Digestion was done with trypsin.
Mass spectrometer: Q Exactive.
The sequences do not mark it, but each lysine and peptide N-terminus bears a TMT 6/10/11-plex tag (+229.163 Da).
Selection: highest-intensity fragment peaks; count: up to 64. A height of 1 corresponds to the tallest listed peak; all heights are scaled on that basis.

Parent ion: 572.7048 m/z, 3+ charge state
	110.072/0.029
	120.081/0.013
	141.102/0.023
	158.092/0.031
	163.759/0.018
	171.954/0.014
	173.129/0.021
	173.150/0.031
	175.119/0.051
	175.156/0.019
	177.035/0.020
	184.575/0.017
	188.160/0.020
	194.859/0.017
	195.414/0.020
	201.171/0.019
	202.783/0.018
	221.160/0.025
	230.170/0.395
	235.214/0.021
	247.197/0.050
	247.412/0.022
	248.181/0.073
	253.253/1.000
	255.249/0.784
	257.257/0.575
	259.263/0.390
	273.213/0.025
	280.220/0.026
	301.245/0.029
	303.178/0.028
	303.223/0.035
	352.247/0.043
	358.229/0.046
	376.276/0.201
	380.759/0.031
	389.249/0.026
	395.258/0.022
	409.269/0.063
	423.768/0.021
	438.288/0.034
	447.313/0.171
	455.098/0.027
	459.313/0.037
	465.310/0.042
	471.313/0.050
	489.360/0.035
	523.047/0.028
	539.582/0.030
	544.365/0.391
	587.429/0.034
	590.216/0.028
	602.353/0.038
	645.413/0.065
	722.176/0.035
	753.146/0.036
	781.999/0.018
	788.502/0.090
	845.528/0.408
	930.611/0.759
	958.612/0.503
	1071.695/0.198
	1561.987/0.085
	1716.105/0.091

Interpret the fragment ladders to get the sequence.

Neutral precursor mass: 1715.093 Da, from m/z 572.7048 at charge 3+.

y-ion series, C-terminus onward, starting at 19.018 (water plus a proton):
y1 376.276: +357.258 = K(+229.16)
y2 447.313: +71.037 = A
y3 544.365: +97.052 = P
y4 645.413: +101.048 = T
Delta (MH+ - last y): 1070.69 = a gap that this step does not resolve

b series, reading in from the N-terminus, initial value a proton (1.007):
b1 587.429: +586.422 = K(+229.16) with the terminal +229.16
b ion 788.502: +201.073 = maybe N + S; order not shown
b ion 845.528: +57.026 = G
b ion 958.612: +113.084 = L/I
b ion 1071.695: +113.083 = L/I

So far the sequence reads K[201.073 Da]GLLTPAK, with masses in place of the unread parts. Read L as L or I.

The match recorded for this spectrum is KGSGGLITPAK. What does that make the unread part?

The gap of 201.073 is GSG, calculated 201.075.
The peptide's calculated mass is 1715.091 Da.

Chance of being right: 0.99
Annotated peaks:
ion	m/z
y1+	376.276
y2+	447.313
y3+	544.365
y4+	645.413
b1+	587.429
b4+	788.502
b5+	845.528
b6+	958.612
b7+	1071.695
a6+	930.611
precursor+	1716.105
tag ion	230.170